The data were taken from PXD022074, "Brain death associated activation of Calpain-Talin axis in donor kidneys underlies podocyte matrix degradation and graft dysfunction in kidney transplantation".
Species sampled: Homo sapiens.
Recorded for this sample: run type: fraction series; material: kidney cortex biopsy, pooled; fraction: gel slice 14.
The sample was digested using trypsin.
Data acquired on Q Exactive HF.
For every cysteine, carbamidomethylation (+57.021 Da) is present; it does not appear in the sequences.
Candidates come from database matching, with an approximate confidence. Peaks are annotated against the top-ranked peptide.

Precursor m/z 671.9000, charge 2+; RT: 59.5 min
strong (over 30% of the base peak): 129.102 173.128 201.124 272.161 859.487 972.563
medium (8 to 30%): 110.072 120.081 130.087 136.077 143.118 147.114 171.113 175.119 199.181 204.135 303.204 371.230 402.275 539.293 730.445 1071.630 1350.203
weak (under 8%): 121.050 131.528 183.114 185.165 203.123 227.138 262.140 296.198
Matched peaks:
- 129.102: y1-H2O
- 130.087: y1-NH3
- 143.118: int. AV-CO
- 147.114: y1
- 171.113: int. AV
- 173.128: a2
- 183.114: b2-H2O
- 201.124: b2
- 204.135: y2
- 272.161: b3
- 303.204: y3
- 371.230: b4
- 402.275: y4
- 730.445: y8
- 859.487: y9
- 972.563: y10
- 1071.630: y11
Best match: SLAVLEGASLVVGK
ID confidence: high, 99%
Other candidates: none found
Modified residues: none; Molecular formula: C60H107N15O19; Calculated mass: 1341.7868 Da; Intensity explained: 82%; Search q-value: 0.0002; Organism: Homo sapiens; Order not fixed by the main ion series: S1-L2, G7-L10